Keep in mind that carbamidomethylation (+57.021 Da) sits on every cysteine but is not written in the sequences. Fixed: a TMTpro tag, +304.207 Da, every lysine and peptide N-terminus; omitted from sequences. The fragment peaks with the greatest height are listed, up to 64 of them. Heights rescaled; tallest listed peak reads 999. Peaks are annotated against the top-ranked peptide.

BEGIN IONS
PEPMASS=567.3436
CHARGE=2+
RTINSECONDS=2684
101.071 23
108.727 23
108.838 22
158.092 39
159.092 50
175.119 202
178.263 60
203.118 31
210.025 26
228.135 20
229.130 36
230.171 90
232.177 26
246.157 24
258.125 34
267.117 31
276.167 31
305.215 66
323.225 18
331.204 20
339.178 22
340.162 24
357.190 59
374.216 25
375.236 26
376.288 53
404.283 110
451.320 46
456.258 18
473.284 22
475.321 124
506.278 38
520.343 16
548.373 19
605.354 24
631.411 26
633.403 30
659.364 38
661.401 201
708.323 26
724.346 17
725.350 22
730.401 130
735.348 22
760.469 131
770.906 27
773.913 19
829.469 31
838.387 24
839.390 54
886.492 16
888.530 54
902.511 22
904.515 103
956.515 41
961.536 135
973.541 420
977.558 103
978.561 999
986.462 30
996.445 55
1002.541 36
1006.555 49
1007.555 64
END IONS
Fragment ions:
immonium Q 101.07
y1-NH3 158.09
immonium W 159.09
y1 175.12
y2-NH3 229.13
y2 246.16
tag ion 305.22
y3-NH3 357.19
y3 374.22
a1 376.29
b1 404.28
y4-NH3 456.26
y4 473.28
b2 475.32
a3 633.40
y5 659.36
b3 661.40
y6 730.40
b4 760.47
b5 888.53
First choice: VAWVQAR
Confidence: secure
Modified residues: only the fixed ones
Calculated mass: 1132.6678 Da
Matched intensity: 32%
Bond coverage: 6 of 6
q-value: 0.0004
Source protein: Large ribosomal subunit protein uL3-like (Rpl3l, E9PWZ3)
Location: 194-200
Measured neutral mass: 1132.673 Da

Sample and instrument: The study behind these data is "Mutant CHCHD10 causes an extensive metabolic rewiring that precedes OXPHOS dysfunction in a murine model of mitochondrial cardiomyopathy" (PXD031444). Sample source (organism): Mus musculus. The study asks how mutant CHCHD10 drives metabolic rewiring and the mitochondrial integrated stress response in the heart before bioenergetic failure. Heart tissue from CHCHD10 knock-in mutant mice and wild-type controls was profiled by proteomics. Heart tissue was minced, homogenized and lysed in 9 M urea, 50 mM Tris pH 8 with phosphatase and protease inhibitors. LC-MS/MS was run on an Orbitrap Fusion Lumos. The sample: material: heart. Enzyme used for proteolysis: trypsin. For these measurements the instrument was Orbitrap Fusion Lumos and fragmentation was done by HCD.